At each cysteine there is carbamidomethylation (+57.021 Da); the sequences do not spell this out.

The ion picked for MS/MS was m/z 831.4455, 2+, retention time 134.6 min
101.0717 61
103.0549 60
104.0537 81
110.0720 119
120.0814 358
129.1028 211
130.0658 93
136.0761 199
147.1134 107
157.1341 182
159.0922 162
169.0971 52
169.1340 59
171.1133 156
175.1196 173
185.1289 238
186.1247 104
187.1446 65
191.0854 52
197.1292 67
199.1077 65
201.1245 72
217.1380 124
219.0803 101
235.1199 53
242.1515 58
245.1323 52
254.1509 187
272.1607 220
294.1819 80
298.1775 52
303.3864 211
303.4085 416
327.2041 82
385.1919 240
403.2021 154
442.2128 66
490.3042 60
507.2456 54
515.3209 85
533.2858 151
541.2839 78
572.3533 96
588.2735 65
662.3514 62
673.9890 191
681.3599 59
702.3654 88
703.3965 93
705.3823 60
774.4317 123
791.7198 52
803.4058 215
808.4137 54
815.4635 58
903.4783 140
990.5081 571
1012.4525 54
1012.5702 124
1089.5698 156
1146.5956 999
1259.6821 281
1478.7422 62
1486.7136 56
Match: AISMIGVSEAMNLAVR
Assignment confidence: 99%
Other candidates: none in contention
Modified residues: none
Chemical formula: C70H124N20O22S2
Cleavages seen: 11 of 15
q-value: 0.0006
Peptide ends: one end was not made by the enzyme
Assignments: y1 +R (175.1196), y5 (572.3533), y6 +M (703.3965), y7 +A (774.4317), y8 +E (903.4783), y9 +S (990.5081), y10 +V (1089.5698), y11 +G (1146.5956), y12 +I (1259.6821), b2 +AI (185.1289), b3 +S (272.1607), b4 +M (403.2021), b3-H2O (254.1509), b4-H2O (385.1919), a2 (157.1341), internal IG (171.1133), internal SM-CO (191.0854), internal IS (201.1245), internal MI-CO (217.1380), internal SM (219.0803), internal MI (245.1323), imm. M (104.0537)

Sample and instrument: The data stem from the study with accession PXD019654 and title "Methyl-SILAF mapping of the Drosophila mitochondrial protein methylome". The sample was obtained from Drosophila melanogaster. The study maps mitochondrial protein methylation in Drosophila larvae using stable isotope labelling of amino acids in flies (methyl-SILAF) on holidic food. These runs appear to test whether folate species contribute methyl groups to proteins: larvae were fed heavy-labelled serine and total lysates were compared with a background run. The enzyme used for digestion was trypsin. MS/MS fragmentation: HCD.